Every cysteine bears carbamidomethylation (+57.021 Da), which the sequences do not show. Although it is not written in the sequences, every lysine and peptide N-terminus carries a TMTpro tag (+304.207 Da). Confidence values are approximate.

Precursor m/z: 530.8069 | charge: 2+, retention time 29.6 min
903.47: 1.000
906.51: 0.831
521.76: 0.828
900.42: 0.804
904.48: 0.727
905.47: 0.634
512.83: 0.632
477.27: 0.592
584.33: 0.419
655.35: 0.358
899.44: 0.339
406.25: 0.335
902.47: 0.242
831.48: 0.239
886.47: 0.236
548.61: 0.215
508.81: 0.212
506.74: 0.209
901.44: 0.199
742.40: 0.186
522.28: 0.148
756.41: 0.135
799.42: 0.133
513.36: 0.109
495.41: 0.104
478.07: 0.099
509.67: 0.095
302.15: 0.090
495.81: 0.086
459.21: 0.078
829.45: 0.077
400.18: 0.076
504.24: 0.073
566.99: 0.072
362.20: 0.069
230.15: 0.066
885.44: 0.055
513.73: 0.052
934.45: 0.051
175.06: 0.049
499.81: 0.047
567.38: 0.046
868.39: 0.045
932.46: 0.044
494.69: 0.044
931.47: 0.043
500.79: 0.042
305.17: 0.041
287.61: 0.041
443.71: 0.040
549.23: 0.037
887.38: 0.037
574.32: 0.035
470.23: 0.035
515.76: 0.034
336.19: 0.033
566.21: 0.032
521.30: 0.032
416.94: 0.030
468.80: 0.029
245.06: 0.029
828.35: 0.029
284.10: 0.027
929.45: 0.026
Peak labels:
- y1, 175.06
- y2-NH3, 245.06
- y3-NH3, 302.15
- b1, 406.25
- b2-H2O, 459.21
- y5-NH3, 470.23
- b2, 477.27
- precursor-H2O(2+), 521.76
- y6-H2O, 566.21
- b3, 574.32
- y6, 584.33
- y7, 655.35
- b5, 742.40
- b6, 799.42
- b7-H2O, 868.39
- b7, 886.47
- b7 isotope, 887.38
Best candidate: TAPPAGSR - fairly high; DGAIAGPR - very low
More than one peptide fits the precursor and some of the fragments.
Modified residues: only the fixed ones
Monoisotopic mass: 1059.5997 Da
Precursor error: -0.5 ppm
Share of listed intensity explained: 30%
Backbone bonds with an ion: 6 of 7
Order not shown by the fragments: P4-A5

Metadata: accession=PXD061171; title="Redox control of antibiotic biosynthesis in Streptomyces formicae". Species of origin: Streptomyces formicae. Recorded for this sample: material: whole-cell biomass; medium: SFM agar; time: 5 days growth. The sample was digested using trypsin. Measured on Orbitrap Eclipse (CID). Fragment tolerance: 0.5 m/z.